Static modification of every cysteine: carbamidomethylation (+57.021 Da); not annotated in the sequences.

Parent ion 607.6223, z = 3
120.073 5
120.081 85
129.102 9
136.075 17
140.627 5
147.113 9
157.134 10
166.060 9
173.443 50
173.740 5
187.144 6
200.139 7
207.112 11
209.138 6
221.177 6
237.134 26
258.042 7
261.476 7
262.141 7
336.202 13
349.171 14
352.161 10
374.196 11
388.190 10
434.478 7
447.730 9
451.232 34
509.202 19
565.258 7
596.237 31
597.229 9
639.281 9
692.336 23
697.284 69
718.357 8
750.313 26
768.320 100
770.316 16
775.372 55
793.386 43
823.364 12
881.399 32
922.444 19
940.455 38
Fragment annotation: 120.081 [imm. F]; 129.102 [y1-H2O]; 147.113 [y1]; 209.138 [a2]; 237.134 [b2]; 262.141 [y2]; 336.202 [b3]; 349.171 [y3]; 352.161 [internal-HVD]; 388.190 [b8-H2O^2]; 451.232 [b4]; 509.202 [y4]; 565.258 [y10^2]; 596.237 [y5]; 692.336 [b7]; 697.284 [y6]; 750.313 [y7-H2O]; 768.320 [y7]; 775.372 [b8-H2O]; 793.386 [b8]; 881.399 [y8]; 922.444 [b9-H2O]; 940.455 [b9]
Likeliest peptide: VHVDPSGTFLATSCSDK - 99%
Molecular formula: C77H121N21O28S | Calculated mass: 1819.8411 Da | Error: +2.2 ppm | Backbone bonds with an ion: 13 of 16 | Organism: Mus musculus | Observed mass: 1819.845 Da | Order not shown by the fragments: V1-H2, P5-G7

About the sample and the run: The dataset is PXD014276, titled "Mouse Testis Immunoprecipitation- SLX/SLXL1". Taxonomy: Mus musculus. Immunoprecipitation of SLX/SLXL1 from mouse testis lysate followed by mass spectrometry. Testes from wild type, Slx knockout, Slxl1 knockout and double knockout males were compared to identify interacting proteins. Recorded for this sample: material: testis lysate; treatment: SLX/SLXL1 antibody immunoprecipitation. The peptides result from digestion with trypsin. Peptides were fragmented with HCD.